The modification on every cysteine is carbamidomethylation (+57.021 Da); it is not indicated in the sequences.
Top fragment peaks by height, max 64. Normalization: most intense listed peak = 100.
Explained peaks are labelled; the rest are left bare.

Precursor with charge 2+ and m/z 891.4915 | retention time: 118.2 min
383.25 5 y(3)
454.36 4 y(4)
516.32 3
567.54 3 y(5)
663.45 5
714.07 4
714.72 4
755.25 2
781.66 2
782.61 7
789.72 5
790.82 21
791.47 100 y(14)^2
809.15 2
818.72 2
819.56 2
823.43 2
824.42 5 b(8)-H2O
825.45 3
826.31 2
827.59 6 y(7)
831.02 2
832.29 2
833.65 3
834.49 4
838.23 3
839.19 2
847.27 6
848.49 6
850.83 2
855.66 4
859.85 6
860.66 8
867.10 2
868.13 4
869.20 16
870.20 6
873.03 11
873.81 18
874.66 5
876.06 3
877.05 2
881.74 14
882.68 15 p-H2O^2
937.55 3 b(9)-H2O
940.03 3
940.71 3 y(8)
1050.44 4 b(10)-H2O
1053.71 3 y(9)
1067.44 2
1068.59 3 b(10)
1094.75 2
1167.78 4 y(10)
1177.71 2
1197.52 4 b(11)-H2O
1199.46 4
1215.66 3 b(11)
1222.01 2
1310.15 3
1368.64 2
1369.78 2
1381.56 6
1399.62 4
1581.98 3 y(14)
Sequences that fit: {"SIPDAMNLILFLATEK[+6.0201]": "99%"}
Formula: C75[13C]6H134N18O24S
Calculated mass: 1780.9740 Da
Mass error: -3.1 ppm
Matched intensity: 42%
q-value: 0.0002
Taxon: Mus musculus
Observed mass: 1780.968 Da
Stretches of unproven order: S1-I2, P3-M6, T14-K16

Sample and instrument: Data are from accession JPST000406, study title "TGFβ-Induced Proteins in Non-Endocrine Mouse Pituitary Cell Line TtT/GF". This sample is of Mus musculus origin. Recorded for this sample: strain: TtT/GF; material: cultured cells; silac mix: vehicle (light) and TGFβ (heavy); fraction: fraction 3. The proteins had been digested by trypsin. The spectra were recorded on LTQ Orbitrap. Fragments were measured at unit resolution, so match them within 0.5 m/z.